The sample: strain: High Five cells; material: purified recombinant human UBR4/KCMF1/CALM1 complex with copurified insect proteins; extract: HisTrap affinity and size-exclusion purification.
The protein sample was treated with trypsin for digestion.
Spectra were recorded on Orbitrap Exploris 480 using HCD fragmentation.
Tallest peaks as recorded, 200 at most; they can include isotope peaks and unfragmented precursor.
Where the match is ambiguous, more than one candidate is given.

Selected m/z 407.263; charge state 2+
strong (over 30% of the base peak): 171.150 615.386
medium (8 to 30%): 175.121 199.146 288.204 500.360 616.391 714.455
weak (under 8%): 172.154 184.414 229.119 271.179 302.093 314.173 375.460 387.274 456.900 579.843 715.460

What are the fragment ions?
175.12  y1 +R
288.20  y2 +L
387.27  y3 +V
500.36  y4 +I
615.39  y5 +D
714.46  y6 +V
199.15  b2 +VV
314.17  b3 +D
271.18  y2-NH3
171.15  a2
229.12  internal-DI
172.15  a2 isotope
616.39  y5 isotope
715.46  y6 isotope

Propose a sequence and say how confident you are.
VVDIVLR
Reliability: 0.99
Competing matches: none close